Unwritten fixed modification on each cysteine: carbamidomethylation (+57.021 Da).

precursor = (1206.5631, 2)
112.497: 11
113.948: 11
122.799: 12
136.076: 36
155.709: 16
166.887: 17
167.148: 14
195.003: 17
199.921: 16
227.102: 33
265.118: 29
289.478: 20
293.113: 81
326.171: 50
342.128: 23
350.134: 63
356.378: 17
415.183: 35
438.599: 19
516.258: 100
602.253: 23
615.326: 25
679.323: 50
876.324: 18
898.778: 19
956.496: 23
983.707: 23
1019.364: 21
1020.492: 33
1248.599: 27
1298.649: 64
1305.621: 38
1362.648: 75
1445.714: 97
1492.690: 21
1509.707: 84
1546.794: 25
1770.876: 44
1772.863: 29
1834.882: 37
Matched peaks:
| m/z | ion |
|---|---|
| 516.258 | y4 |
| 679.323 | y5 |
| 1020.492 | y8 |
| 1248.599 | y10 |
| 1305.621 | y11 |
| 1362.648 | y12 |
| 1509.707 | y13 |
| 1834.882 | y16 |
| 293.113 | b2 |
| 350.134 | b3 |
| 1492.690 | y13-17 |
| 265.118 | a2 |
| 227.102 | int. PE |
| 326.171 | int. IDP |
| 342.128 | int. DPE |
| 415.183 | int. EGID |
| 136.076 | imm(Y) |
Suggested sequence: YEGIDPEVFGGIDNNLYPRP[+15.9949]M
Posterior probability: 40%
Could also be: YEGIDPEVFGGIDNNLYP[+15.9949]RPM (40%); YEGIDPEVFGGIDNNLYPRPM[+15.9949] (20%)
The peaks do not settle the modification site.
Observed mass: 2411.112 Da

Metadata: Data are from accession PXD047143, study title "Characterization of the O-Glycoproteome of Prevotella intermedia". The specimen is from Prevotella intermedia ATCC 25611 = DSM 20706. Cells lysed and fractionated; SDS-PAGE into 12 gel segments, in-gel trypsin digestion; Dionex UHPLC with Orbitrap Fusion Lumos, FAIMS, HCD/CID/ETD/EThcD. Experimental condition: strain: ATCC 25611. Proteolytic enzyme: trypsin. Acquired on Orbitrap Fusion Lumos.